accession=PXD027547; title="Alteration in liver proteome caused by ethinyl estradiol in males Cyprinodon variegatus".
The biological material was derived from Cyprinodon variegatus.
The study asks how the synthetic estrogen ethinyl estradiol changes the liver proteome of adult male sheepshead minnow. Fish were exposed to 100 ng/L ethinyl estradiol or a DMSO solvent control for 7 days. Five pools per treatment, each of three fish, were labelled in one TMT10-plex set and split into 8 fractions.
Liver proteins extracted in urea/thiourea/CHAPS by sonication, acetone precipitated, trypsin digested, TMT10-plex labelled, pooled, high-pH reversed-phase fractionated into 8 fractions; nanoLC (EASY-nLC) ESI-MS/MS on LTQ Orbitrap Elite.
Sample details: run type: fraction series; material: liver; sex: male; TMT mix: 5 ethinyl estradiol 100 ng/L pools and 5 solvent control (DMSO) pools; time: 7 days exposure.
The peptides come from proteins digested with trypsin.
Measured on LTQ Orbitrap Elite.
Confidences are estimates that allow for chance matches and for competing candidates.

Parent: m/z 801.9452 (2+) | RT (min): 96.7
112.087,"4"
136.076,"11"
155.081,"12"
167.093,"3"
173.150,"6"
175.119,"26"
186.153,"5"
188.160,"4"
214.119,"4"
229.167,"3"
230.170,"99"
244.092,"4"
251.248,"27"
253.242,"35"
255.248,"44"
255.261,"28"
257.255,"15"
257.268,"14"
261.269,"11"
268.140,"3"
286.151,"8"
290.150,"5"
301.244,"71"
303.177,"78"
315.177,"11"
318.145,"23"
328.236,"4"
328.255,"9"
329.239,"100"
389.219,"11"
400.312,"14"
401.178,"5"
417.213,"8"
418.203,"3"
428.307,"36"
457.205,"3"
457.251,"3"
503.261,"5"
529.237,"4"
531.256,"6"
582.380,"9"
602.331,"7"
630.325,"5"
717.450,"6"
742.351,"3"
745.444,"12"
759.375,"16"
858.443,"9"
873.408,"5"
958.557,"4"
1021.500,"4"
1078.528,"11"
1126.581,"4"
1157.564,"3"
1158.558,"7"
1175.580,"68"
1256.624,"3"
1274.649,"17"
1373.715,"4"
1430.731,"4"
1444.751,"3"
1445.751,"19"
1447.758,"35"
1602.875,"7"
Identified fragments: y1 = 175.119; y3 = 303.177; y4 = 418.203; y8 = 759.375; y9 = 858.443; y10 = 1021.500; y11 = 1078.528; y12 = 1175.580; y13 = 1274.649; b1 = 329.239; b2 = 428.307; b4 = 582.380; b5 = 745.444; b8 = 958.557; y3-NH3 = 286.151; y4-NH3 = 401.178; y5-NH3 = 529.237; y8-NH3 = 742.351; y11-NH3²⁺ = 531.256; y12-H2O = 1157.564; y12-NH3 = 1158.558; a1 = 301.244; a2 = 400.312; a5 = 717.450; precursor = 1602.875; PG internal = 155.081; VGG internal = 214.119; QD internal = 244.092; PGY internal = 318.145; VPGY internal = 417.213; R-NH3 immonium = 112.087; Y immonium = 136.076; whole tag = 230.170
Peptide call: (tmt)-VVPGYVGGVQDGAR
Est. probability: 99%
Modified residues: a TMT 6/10/11-plex tag on the N-terminus
Molecular formula: C68[13C]4H116N19[15N]O21
Calculated mass: 1601.8728 Da
Mass error: +1.9 ppm
Matched intensity: 67%
Precursor neutral mass: 1601.876 Da